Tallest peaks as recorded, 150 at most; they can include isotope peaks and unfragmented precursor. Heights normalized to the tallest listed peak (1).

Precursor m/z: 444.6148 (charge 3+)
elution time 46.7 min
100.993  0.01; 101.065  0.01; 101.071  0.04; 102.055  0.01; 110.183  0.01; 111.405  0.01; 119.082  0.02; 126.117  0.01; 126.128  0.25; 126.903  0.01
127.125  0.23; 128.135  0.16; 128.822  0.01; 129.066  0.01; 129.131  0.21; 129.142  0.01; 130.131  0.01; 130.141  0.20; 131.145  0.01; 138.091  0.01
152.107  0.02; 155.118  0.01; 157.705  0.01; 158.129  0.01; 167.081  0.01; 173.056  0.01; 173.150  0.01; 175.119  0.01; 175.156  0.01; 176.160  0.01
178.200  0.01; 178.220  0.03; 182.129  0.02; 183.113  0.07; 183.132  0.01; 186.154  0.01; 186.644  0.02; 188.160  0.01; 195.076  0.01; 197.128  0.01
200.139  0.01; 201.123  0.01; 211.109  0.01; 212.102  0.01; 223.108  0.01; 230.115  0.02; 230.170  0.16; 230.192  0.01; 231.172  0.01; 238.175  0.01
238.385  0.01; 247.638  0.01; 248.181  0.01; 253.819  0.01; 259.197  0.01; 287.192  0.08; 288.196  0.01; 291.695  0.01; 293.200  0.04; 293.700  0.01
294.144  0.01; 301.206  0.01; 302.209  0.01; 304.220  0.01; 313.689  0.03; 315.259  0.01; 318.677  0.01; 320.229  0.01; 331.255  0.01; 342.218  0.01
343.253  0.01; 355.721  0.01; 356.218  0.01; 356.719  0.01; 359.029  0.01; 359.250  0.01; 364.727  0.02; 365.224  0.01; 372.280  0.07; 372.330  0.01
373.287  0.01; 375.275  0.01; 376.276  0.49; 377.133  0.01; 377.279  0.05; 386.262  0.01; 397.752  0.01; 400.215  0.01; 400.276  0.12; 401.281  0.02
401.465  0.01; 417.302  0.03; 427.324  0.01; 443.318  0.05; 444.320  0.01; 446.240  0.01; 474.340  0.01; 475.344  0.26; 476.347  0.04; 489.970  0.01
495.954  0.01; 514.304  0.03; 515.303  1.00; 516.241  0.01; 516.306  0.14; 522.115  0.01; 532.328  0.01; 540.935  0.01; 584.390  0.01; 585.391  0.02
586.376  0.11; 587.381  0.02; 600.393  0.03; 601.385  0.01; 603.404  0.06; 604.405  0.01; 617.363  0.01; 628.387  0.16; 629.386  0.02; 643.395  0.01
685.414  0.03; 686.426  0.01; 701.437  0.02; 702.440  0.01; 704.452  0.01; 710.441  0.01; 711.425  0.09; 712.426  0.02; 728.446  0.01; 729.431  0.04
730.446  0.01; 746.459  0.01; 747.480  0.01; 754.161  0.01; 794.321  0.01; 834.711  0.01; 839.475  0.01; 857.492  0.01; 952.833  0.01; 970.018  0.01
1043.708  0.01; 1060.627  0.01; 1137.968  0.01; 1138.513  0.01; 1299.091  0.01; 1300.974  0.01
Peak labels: y(1)+ +K(+229.16) at 376.28, y(2)+ +V at 475.34, y(2)++ at 238.18, y(3)+ +Q at 603.40, y(3)++ at 302.21, y(4)+ +T at 704.45, b(1)+ +(+229.16)-G at 287.19, b(2)+ +I at 400.28, b(3)+ +D at 515.30, b(4)+ +L at 628.39, b(5)+ +T at 729.43, b(6)+ +Q at 857.49, y(1)-NH3+ at 359.25, y(3)-H2O+ at 585.39, y(3)-NH3+ at 586.38, b(5)-H2O+ at 711.43, b(6)-H2O+ at 839.48, a(1)+ at 259.20, a(2)+ at 372.28, a(4)+ at 600.39, a(5)+ at 701.44, int. TQ-H2O at 212.10, int. TQ at 230.12, imm Q at 101.07, intact tag at 230.17, reporter ion at 126.12, reporter ion at 126.13, reporter ion at 127.13, reporter ion at 128.14, reporter ion at 129.13, reporter ion at 129.14, reporter ion at 130.13, reporter ion at 130.14, reporter ion at 131.15, intact tag 13C at 231.17, b(1)+ 13C at 288.20, a(2)+ 13C at 373.29, y(1)+ 13C at 377.28, b(2)+ 13C at 401.28, y(2)+ 13C at 476.35, b(3)+ 13C at 516.31, y(3)-NH3+ 13C at 587.38, y(3)+ 13C at 604.41, b(4)+ 13C at 629.39, a(5)+ 13C at 702.44, b(5)-H2O+ 13C at 712.43
Candidate peptides:
* (+229.16)-GIDLTQVK(+229.16) - 0.99
Calculated mass: 1330.8226 Da
Error: -0.0 ppm
Explained intensity: 83%
Protein match: Dihydrolipoyllysine-residue acetyltransferase component of pyruvate dehydrogenase complex, mitochondrial (Dlat, Q8BMF4)
Residues: 364-371
Protein's organism: Mus musculus
Order not fixed by the main ion series: none

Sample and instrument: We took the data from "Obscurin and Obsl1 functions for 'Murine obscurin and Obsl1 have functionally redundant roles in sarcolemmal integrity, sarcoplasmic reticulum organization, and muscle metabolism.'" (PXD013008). The biological source of the sample is Mus musculus. Whole muscle lysed, acto-myosin removed by precipitation, trypsin digest, isobaric TMT labelling, pooled and fractionated by high pH reverse phase; nano UPLC C18 on Orbitrap with HCD and EThcD fragmentation. Sample details: run type: fraction series; material: tibialis anterior muscle. The peptides come from proteins digested with trypsin. Tandem mass spectra were obtained on LTQ Orbitrap Elite by means of HCD fragmentation.